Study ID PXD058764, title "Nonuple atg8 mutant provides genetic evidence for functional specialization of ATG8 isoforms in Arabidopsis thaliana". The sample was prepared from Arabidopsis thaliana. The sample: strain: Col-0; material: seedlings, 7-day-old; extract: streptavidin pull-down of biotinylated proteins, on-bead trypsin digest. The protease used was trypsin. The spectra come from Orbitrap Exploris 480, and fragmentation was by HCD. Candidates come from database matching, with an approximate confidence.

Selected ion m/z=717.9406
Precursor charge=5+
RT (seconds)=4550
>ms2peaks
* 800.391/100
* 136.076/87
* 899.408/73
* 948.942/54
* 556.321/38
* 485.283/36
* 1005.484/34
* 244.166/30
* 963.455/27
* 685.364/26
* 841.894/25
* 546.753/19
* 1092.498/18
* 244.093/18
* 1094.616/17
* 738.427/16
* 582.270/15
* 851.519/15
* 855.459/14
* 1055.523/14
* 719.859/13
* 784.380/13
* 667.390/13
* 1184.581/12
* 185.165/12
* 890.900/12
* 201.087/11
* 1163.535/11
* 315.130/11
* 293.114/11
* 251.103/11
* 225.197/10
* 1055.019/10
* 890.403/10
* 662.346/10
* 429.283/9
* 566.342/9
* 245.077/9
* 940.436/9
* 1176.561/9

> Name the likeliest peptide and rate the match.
{"RAASVAEDYEAAGGEVLVDDEDNDGWLATHGKPK": "99%"}

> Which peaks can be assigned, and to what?
136.076 is Y immonium, 201.087 is internal AE, 244.093 is internal GGE, 244.166 is y2, 245.077 is internal ED, 293.114 is internal YE, 315.130 is internal AGGE, 429.283 is y4, 485.283 is b5, 546.753 is b10 2+, 556.321 is b6, 566.342 is y5, 582.270 is b11 2+, 662.346 is y12 2+, 667.390 is y6, 685.364 is b7, 719.859 is y13 2+, 738.427 is y7, 784.380 is y14 2+, 800.391 is b8, 841.894 is y15 2+, 851.519 is y8, 890.403 is y16-H2O 2+, 890.900 is y16-NH3 2+, 899.408 is y16 2+, 940.436 is y17-NH3 2+, 948.942 is y17 2+, 963.455 is b9, 1005.484 is y18 2+, 1055.019 is y19 2+, 1055.523 is y19 2+ M+1, 1092.498 is b10, 1094.616 is y10, 1163.535 is b11, 1176.561 is y22 2+

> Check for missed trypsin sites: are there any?
1, namely after R1.

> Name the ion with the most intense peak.
Identity of m/z 800.391: b8 - the first 8 residues (RAASVAED), charge 1+.

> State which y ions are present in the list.
y2, y4, y5, y6, y7, y8, y10, y12, y13, y14, y15, y16, y17, y18, y19 and y22.